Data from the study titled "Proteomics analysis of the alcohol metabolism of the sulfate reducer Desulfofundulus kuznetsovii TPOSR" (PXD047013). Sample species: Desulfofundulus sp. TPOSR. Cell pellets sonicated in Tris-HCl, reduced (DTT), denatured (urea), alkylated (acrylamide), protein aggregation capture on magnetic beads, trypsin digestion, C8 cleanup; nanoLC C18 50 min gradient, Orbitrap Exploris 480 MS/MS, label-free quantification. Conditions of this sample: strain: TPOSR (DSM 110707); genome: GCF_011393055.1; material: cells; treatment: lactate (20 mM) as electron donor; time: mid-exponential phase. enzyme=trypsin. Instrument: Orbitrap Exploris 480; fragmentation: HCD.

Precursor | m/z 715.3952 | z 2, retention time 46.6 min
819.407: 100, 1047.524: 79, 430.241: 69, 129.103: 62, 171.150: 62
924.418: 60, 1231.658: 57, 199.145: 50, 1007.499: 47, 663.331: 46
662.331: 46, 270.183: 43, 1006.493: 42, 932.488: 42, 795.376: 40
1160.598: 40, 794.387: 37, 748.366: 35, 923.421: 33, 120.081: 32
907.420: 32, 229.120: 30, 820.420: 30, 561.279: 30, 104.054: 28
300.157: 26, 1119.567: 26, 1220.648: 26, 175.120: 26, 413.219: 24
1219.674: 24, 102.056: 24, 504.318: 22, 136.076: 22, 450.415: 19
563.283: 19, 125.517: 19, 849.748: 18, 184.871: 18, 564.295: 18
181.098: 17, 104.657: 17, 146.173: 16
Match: VVALDIAEEMLAR [99%]
Calculated monoisotopic mass: 1428.7647 Da
Error: +7.8 ppm
Matched intensity: 39%
Cleavages seen: 7 of 12
Residues the ladder does not order: E8-A12
Peak identities: imm. E (102.056), imm. M (104.054), a2 (171.150), y1 (175.120), b2 (199.145), b3 (270.183), ALD internal (300.157), y6 (748.366), y7 (819.407), y8 (932.488), y9 (1047.524), y10 (1160.598), y11 (1231.658)